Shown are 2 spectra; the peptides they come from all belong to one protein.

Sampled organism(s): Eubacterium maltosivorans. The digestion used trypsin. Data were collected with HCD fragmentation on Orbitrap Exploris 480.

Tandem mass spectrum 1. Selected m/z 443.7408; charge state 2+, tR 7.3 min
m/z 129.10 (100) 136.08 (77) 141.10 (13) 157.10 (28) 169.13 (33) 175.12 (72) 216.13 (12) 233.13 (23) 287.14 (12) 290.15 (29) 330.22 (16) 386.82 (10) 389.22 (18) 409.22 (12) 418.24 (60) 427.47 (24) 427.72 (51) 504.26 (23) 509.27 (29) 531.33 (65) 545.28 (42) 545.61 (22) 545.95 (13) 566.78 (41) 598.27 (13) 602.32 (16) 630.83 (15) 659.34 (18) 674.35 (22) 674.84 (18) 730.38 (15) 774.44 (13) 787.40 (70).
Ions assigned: 175.12: y1+ +R, 290.15: y2+ +D, 389.22: y3+ +V, 602.32: y5+ +NV, 659.34: y6+ +G, 730.38: y7+ +A, 787.40: y8+ +G, 157.10: b2+ +VG, 129.10: a2+
Proposed sequence: VGAGNVVDR - very high

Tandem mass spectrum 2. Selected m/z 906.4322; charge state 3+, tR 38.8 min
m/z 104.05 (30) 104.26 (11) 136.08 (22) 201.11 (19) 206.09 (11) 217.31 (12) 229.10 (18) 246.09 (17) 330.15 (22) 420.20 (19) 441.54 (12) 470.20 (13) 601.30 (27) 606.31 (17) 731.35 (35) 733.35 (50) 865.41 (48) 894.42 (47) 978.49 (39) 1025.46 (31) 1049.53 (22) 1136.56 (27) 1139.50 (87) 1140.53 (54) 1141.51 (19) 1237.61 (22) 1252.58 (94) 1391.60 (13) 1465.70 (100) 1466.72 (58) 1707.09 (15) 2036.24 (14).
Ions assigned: 420.20: y4+, 606.31: y6+ +SV, 865.41: y8+ +MQ, 978.49: y9+ +I, 1049.53: y10+ +A, 1136.56: y11+ +S, 1237.61: y12+ +T, 1465.70: y14+ +PM, 733.35: y14++, 731.35: b7+, 894.42: b8+ +Y, 1025.46: b9+ +M, 1139.50: b10+ +N, 1252.58: b11+ +I, 1140.53: b21-H2O++, 201.11: int. PM-CO, 229.10: int. PM, 246.09: int. MN, 330.15: int. PMT, 601.30: int. PMTSAI, 104.05: M immonium, 136.08: Y immonium
Proposed sequence: KGEESSIYMNIPMTSAIMQSVSGEK - very high

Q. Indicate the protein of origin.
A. IMP dehydrogenase (CPZ25_008460, A0A4P9C9K0).

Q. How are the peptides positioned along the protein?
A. KGEESSIYMNIPMTSAIMQSVSGEK (42-66), VGAGNVVDR (287-295).

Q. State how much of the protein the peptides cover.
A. 7% (34 of 502 residues).